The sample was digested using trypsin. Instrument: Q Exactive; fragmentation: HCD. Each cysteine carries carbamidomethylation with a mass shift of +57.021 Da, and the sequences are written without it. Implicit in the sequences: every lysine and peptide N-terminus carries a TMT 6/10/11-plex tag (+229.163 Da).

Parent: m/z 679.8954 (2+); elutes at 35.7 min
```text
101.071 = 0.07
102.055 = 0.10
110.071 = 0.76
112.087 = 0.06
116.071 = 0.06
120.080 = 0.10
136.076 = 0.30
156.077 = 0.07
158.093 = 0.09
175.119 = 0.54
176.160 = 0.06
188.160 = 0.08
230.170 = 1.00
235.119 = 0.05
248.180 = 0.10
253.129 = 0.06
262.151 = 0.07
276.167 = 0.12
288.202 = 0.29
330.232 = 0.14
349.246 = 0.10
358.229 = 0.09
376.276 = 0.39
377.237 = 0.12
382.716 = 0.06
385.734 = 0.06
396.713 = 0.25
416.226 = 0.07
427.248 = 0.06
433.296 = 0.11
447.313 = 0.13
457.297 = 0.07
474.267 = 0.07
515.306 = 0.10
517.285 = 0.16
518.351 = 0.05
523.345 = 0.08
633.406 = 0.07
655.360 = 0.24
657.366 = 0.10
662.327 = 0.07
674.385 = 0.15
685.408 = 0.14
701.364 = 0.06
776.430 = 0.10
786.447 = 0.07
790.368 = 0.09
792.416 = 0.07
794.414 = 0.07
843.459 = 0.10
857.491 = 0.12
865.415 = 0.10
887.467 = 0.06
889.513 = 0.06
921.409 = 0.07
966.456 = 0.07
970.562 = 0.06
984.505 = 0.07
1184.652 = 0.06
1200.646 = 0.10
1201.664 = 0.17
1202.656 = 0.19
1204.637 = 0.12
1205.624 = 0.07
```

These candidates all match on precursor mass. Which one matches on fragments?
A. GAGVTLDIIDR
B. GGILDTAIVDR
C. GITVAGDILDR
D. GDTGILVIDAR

Selected: B, GGILDTAIVDR.

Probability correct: 99%
Fragment annotation: 175.119 = y1; 674.385 = y6; 457.297 = b3; 685.408 = b5; 786.447 = b6; 857.491 = b7; 970.562 = b8; 1184.652 = b10; 158.093 = y1-17; 657.366 = y6-17; 112.087 = imm. R-17; 230.170 = whole tag